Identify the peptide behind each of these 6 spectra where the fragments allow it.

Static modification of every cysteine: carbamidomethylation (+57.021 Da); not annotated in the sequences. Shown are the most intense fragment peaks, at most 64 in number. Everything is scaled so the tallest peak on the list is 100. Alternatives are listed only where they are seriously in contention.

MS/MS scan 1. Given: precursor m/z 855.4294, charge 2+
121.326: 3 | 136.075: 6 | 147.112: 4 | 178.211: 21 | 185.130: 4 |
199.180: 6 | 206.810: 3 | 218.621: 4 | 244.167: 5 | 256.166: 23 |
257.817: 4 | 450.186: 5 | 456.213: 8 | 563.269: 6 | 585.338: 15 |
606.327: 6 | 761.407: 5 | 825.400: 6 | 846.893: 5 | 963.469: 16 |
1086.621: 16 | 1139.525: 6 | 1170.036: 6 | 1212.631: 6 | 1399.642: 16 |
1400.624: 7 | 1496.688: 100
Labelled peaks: none made
Match: no peptide assigned
Measured neutral mass: 1708.844 Da

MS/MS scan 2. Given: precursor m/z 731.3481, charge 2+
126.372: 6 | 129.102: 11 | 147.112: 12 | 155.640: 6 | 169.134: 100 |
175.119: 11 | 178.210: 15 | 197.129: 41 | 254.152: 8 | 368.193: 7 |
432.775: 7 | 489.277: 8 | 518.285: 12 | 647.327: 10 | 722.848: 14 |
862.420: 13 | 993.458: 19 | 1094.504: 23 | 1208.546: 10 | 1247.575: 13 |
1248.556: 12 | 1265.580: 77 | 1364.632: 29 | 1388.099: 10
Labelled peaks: none made
Match: no reliable match
Measured neutral mass: 1460.682 Da

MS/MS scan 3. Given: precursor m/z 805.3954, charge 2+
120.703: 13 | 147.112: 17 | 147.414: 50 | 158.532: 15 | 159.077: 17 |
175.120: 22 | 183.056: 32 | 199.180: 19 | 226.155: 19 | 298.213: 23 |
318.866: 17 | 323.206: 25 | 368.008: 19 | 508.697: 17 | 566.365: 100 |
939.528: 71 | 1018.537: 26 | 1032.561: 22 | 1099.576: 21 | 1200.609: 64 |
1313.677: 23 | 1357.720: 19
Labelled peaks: none made
Match: unknown
Measured neutral mass: 1608.776 Da

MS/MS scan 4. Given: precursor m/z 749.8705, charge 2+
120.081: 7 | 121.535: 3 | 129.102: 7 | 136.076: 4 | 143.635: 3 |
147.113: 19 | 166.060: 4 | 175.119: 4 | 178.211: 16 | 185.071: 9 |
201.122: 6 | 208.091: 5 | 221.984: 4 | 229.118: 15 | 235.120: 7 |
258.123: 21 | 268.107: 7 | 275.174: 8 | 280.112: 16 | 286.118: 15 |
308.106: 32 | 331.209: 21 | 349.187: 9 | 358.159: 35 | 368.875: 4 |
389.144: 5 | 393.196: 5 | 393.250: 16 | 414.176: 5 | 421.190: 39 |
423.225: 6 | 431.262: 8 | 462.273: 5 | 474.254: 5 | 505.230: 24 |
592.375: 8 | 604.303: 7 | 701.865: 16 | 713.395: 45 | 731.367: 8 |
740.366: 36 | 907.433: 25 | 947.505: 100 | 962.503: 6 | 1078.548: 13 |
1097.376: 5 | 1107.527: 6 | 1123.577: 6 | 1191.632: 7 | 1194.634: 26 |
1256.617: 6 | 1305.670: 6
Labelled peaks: 175.119 y_1 | 331.209 y_3 | 713.395 y_7 | 947.505 y_9 | 474.254 y_9^2 | 1078.548 y_10 | 1191.632 y_11 | 308.106 b_2 | 421.190 b_3 | 280.112 a_2 | 393.196 a_3 | 201.122 LD-CO internal | 229.118 LD internal | 235.120 PH internal | 120.081 imm. F
Match: CFLMPHPGLDVGR [85%] / anything else [15%]
Mods: only the fixed ones
From protein: Atlastin-like isoform X1 (LOC113501762, A0A7E5WDP5)
Protein positions: 250-262
Measured neutral mass: 1497.726 Da

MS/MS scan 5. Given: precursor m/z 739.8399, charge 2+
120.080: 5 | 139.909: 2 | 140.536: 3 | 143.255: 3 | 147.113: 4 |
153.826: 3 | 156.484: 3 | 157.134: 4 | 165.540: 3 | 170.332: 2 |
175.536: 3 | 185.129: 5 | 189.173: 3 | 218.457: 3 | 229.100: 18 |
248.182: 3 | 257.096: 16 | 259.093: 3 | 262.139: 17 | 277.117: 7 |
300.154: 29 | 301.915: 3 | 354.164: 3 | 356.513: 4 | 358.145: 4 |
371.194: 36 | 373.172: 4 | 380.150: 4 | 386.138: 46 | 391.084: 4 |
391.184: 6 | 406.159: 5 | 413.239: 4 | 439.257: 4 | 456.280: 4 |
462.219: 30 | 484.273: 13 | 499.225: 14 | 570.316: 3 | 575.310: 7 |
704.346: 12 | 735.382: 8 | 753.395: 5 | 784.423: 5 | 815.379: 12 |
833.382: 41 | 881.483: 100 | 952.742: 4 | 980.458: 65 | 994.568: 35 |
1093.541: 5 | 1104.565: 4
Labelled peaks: none made
Match: unidentified
Measured neutral mass: 1477.665 Da

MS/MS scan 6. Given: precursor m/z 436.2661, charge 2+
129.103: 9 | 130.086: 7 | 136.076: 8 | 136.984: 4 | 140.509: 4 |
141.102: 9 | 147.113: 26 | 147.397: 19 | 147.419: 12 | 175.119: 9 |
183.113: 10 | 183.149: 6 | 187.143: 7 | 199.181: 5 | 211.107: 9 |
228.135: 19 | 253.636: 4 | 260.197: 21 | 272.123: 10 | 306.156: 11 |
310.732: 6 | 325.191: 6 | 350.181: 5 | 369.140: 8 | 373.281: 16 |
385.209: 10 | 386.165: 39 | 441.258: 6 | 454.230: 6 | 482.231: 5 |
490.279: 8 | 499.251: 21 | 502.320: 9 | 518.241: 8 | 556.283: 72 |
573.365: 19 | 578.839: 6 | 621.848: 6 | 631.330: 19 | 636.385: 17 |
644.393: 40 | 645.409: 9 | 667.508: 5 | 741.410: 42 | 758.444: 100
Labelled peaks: 147.113 y_1 | 260.197 y_2 | 373.281 y_3 | 502.320 y_4 | 573.365 y_5 | 644.393 y_6 | 758.444 y_7 | 228.135 b_2 | 499.251 b_5 | 129.103 y_1-H2O | 130.086 y_1-NH3 | 741.410 y_7-NH3 | 211.107 b_2-NH3 | 482.231 b_5-NH3 | 272.123 AAE internal | 385.209 AAEI internal | 386.165 NAAE internal
Match: INAAEIIK [99%]
Mods: none
From protein: Probable RNA polymerase II nuclear localization protein SLC7A6OS (LOC113501196, A0A7E5WBH8)
Protein positions: 68-75
Measured neutral mass: 870.518 Da

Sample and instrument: The study covers Spodoptera frugiperda and Trichoplusia ni. Protease: trypsin. Where isotope peaks gave a fragment's charge, it was converted to its singly charged m/z.